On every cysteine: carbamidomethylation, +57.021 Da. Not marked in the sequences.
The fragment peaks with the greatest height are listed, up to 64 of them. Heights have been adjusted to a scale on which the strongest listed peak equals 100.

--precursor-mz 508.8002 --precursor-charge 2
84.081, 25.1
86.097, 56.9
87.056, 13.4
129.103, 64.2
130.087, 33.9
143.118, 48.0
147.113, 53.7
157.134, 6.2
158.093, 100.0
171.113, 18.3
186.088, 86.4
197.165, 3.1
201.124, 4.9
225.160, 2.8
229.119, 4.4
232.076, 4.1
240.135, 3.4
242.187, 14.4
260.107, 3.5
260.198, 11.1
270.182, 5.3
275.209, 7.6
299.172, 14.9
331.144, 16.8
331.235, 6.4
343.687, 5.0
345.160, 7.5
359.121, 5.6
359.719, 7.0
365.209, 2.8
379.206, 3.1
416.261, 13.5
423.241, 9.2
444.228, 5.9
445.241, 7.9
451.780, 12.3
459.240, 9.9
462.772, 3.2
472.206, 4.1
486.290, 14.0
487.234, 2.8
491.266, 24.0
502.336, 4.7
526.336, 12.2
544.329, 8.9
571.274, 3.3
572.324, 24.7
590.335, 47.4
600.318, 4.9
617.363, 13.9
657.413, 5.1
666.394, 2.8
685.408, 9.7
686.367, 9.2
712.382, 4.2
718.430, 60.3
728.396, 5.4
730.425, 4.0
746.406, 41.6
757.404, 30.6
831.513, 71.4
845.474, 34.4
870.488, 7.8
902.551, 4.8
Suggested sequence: [Acetyl]-KQHIHALK (prob. 90%)
Elemental formula: C46H77N15O11
Theoretical neutral mass: 1015.5927 Da
Mass error: -6.7 ppm
Explained intensity: 41%
Measured neutral mass: 1015.586 Da
Stretches of unproven order: H3-H5
Assigned peaks:
84.081, 25.1 "K-NH3 immonium"
86.097, 56.9 "L/I immonium"
87.056, 13.4 "?"
129.103, 64.2 "y1-H2O"
130.087, 33.9 "y1-NH3"
143.118, 48.0 "a1"
147.113, 53.7 "y1"
157.134, 6.2 "?"
158.093, 100.0 "?"
171.113, 18.3 "b1"
186.088, 86.4 "?"
197.165, 3.1 "?"
201.124, 4.9 "?"
225.160, 2.8 "?"
229.119, 4.4 "?"
232.076, 4.1 "?"
240.135, 3.4 "?"
242.187, 14.4 "y2-H2O"
260.107, 3.5 "?"
260.198, 11.1 "y2"
270.182, 5.3 "?"
275.209, 7.6 "?"
299.172, 14.9 "b2"
331.144, 16.8 "?"
331.235, 6.4 "y3"
343.687, 5.0 "b5^2"
345.160, 7.5 "?"
359.121, 5.6 "?"
359.719, 7.0 "y6^2"
365.209, 2.8 "?"
379.206, 3.1 "b6^2"
416.261, 13.5 "?"
423.241, 9.2 "?"
444.228, 5.9 "?"
445.241, 7.9 "?"
451.780, 12.3 "?"
459.240, 9.9 "internal-HIHA"
462.772, 3.2 "?"
472.206, 4.1 "?"
486.290, 14.0 "?"
487.234, 2.8 "?"
491.266, 24.0 "?"
502.336, 4.7 "?"
526.336, 12.2 "?"
544.329, 8.9 "?"
571.274, 3.3 "?"
572.324, 24.7 "?"
590.335, 47.4 "?"
600.318, 4.9 "?"
617.363, 13.9 "?"
657.413, 5.1 "?"
666.394, 2.8 "?"
685.408, 9.7 "?"
686.367, 9.2 "b5"
712.382, 4.2 "?"
718.430, 60.3 "y6"
728.396, 5.4 "?"
730.425, 4.0 "?"
746.406, 41.6 "?"
757.404, 30.6 "b6"
831.513, 71.4 "?"
845.474, 34.4 "?"
870.488, 7.8 "b7"
902.551, 4.8 "?"

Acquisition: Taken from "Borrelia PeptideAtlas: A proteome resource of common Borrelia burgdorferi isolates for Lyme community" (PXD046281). The sample was sourced from Borreliella burgdorferi. Experimental condition: run type: fraction series; strain: B31-5A4; extract: total proteome, high pH reversed-phase fractionation; fraction: fraction 13.